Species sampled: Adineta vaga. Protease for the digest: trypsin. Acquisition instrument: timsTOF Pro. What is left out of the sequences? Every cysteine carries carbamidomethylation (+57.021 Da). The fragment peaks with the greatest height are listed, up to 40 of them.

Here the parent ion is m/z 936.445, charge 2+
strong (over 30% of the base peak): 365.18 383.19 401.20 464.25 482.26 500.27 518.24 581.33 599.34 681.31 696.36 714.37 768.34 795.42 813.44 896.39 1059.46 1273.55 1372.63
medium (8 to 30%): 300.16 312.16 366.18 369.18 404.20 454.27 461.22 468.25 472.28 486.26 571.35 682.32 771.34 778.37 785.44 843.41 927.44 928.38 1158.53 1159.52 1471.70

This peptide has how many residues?
It has 17 residues.

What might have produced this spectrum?
EGLTVVDVYQSYGGPCK
Certainty: 0.99

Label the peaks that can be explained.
{"y_9+": 1059.46, "b_5-H2O+": 482.26, "y_7+": 768.34, "y_11+": 1273.55, "b_6+": 599.34, "b_6-H2O+": 581.33, "y_5+": 518.24, "y_8+": 896.39, "b_4-H2O+": 383.19, "b_5+": 500.27, "y_12+": 1372.63, "b_7+": 714.37, "b_4+": 401.20, "b_8+": 813.44, "y_6+": 681.31, "b_7-H2O+": 696.36, "b_8-H2O+": 795.42, "y_10+ 13C": 1159.52, "y_10+": 1158.53, "y_4+": 461.22, "y_3+": 404.20, "a_6+": 571.35, "precursor-H2O++": 927.44, "a_5+": 472.28, "y_14-NH3++": 778.37, "b_3+": 300.16, "y_15++": 843.41, "a_8+": 785.44, "y_13+": 1471.70}

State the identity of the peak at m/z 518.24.
m/z 518.24 is assigned as y_5+, that is, the last 5 residues (GGPCK), charge 1+.